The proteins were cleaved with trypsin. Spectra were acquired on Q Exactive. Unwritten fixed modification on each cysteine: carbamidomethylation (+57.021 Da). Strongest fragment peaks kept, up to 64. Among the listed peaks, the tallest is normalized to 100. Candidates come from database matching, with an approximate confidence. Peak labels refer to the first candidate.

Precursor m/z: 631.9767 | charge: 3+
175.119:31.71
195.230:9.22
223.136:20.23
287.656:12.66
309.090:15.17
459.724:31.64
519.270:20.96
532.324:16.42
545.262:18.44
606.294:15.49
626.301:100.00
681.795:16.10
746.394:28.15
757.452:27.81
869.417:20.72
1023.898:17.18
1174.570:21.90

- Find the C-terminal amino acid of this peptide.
  Arginine, written R.

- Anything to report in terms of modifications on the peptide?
  None.

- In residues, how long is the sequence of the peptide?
  Length: 15 residues.

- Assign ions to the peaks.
  175.119 y1; 223.136 y3^2; 287.656 y4^2; 459.724 y7^2; 869.417 y14^2; 519.270 b4; 746.394 b6; 1174.570 b10-NH3; 626.301 precursor-NH3^3

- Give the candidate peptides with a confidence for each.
  1. RFQSINTENTEENRR	99%

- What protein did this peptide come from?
  Fructose-bisphosphate aldolase A (B5DGM7), residues 43 to 57 (not unique: other genes encoding it, 2).

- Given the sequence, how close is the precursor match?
  m/z calculated: 631.9769. Resulting error: -0.3 ppm.